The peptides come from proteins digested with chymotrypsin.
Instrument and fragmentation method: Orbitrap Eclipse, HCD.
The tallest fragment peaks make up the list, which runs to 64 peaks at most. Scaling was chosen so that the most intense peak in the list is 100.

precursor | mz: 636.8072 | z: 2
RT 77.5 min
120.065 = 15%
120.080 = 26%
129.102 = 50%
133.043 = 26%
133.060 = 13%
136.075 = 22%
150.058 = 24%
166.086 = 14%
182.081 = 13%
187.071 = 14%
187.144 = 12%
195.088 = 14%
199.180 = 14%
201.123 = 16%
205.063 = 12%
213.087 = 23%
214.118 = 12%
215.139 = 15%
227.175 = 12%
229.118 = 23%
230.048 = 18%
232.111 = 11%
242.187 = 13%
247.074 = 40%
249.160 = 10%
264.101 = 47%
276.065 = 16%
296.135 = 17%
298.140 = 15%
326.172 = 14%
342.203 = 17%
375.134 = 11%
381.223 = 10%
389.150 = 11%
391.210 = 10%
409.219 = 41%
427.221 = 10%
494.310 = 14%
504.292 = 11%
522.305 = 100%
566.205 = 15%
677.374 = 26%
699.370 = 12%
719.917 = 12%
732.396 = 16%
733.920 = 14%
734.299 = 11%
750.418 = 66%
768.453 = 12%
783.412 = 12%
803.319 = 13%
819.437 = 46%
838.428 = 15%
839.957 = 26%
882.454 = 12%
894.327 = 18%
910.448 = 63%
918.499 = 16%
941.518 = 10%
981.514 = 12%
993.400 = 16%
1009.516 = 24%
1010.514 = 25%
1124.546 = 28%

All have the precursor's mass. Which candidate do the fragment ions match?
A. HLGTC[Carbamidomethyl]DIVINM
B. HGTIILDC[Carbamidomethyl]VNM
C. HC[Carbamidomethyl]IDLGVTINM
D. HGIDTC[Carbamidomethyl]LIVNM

The answer is B. Tally of matched b and y ions: 4 for A, 9 for B, 3 for C and 5 for D.

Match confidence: confident, 99%
Assignments: 150.058 y(1); 264.101 y(2); 195.088 b(2); 296.135 b(3); 409.219 b(4); 522.305 b(5); 750.418 b(7); 910.448 b(8); 1009.516 b(9); 247.074 y(2)-NH3; 391.210 b(4)-H2O; 504.292 b(5)-H2O; 732.396 b(7)-H2O; 381.223 a(4); 494.310 a(5); 882.454 a(8); 981.514 a(9); 342.203 internal ILD; 375.134 internal DC[Carbamidomethyl]V; 389.150 internal LDC[Carbamidomethyl]; 133.043 immonium C(cam); 1010.514 b(9) M+1